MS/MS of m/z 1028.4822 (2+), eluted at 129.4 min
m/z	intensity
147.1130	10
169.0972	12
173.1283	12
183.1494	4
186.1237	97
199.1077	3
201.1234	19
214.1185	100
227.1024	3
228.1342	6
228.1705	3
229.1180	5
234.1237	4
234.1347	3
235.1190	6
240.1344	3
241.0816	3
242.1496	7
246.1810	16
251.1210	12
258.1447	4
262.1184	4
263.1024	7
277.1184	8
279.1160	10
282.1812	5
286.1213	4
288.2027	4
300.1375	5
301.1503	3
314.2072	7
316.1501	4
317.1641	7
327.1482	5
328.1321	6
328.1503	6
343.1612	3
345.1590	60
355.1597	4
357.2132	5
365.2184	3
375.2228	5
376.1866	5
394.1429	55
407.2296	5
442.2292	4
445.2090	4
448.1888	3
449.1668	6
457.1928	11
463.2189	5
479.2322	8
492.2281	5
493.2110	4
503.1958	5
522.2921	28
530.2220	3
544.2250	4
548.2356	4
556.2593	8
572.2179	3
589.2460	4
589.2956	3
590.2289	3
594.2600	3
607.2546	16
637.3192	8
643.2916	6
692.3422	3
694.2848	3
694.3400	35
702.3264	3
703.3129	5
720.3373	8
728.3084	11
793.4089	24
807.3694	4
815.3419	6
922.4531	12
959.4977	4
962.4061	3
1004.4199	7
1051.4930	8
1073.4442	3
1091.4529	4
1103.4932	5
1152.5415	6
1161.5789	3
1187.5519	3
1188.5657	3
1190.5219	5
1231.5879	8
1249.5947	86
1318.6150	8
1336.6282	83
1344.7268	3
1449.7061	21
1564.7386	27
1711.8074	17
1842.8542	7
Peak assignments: 147.11 is y1, 246.18 is y2, 375.22 is y3, 522.29 is y4, 637.32 is y5, 694.34 is y6, 793.41 is y7, 922.45 is y8, 1051.49 is y9, 1152.54 is y10, 1249.59 is y11, 1336.63 is y12, 1449.71 is y13, 1564.74 is y14, 1711.81 is y15, 1842.85 is y16, 214.12 is b2, 345.16 is b3, 492.23 is b4, 607.25 is b5, 720.34 is b6, 807.37 is b7, 228.17 is y2-H2O, 357.21 is y3-H2O, 1231.59 is y11-H2O, 1318.62 is y12-H2O, 327.15 is b3-H2O, 328.13 is b3-NH3, 589.25 is b5-H2O, 590.23 is b5-NH3, 702.33 is b6-H2O, 703.31 is b6-NH3, 186.12 is a2, 317.16 is a3, 692.34 is a6, 173.13 is internal IS-CO, 199.11 is internal PT, 201.12 is internal IS, 229.12 is internal DI, 251.12 is internal MF-CO, 263.10 is internal FD, 277.12 is internal FE, 279.12 is internal MF, 316.15 is internal DIS, 328.15 is internal PTE, 376.19 is internal FDI, 394.14 is internal MFD, 449.17 is internal GDFE, 457.19 is internal PTEE, 463.22 is internal FDIS, 493.21 is internal VMFD, 556.26 is internal PTEEV
Hits:
1. NVMFDISPTEEVGDFEVK, 99%
PTMs: none | Formula: C91H138N20O32S | Monoisotopic mass: 2054.9507 Da | Protein: IQ motif containing GTPase activating protein 2 (iqgap2, A0A8C4IQQ0) | Organism: Dicentrarchus labrax | Order not shown by the fragments: N1-V2

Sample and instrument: The specimen is from Dicentrarchus labrax. Conditions of this sample: material: liver; time: 85 days of feeding. For digestion, trypsin was used. Spectrometer: Q Exactive.